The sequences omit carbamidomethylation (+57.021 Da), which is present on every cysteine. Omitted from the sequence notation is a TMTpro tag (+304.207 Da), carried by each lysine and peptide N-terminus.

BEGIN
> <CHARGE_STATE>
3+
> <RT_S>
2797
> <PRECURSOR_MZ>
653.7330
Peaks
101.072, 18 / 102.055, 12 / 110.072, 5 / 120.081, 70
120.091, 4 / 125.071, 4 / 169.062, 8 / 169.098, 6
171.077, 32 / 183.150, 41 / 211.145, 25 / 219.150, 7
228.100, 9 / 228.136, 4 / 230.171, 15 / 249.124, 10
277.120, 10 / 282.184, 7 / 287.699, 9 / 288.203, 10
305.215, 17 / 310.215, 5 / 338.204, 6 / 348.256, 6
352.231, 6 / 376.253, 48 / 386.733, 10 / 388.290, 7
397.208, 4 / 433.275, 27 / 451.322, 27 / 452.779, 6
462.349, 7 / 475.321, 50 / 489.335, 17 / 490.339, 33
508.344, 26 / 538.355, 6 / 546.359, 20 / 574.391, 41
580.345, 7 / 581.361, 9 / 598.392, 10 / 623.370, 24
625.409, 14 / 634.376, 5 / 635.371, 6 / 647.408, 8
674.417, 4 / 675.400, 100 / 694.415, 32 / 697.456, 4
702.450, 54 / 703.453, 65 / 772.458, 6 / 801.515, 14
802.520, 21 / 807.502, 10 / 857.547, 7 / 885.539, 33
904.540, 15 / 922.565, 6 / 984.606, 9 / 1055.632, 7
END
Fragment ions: immonium Q = 101.072, immonium E = 102.055, int(APL) = 282.184, intact tag = 305.215, int(PLV) = 310.215, int(PLAD) = 397.208, b1+ = 433.275, y1+ = 451.322, y6++ = 452.779, y2+ = 508.344, b2+ = 546.359, y3+ = 623.370, y10-NH3++ = 634.376, a3+ = 647.408, b3+ = 675.400, y4+ = 694.415, b4+ = 772.458, y5+ = 807.502, a5+ = 857.547, b5+ = 885.539, y6+ = 904.540, b6+ = 984.606, b7+ = 1055.632
Top hit: QLEPLVAPLADGK - near certain, 99%
Modified residues: only the fixed ones | Calculated monoisotopic mass: 1958.1698 Da | Mass error: +3.8 ppm | Cleavages seen: 12 of 12 | Measured neutral mass: 1958.177 Da | Order taken from the database: none

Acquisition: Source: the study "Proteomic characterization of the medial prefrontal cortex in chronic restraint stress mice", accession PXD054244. Taxonomy: Mus musculus. Experimental condition: material: medial prefrontal cortex. The protease used was trypsin. These spectra were measured on Orbitrap Fusion Lumos.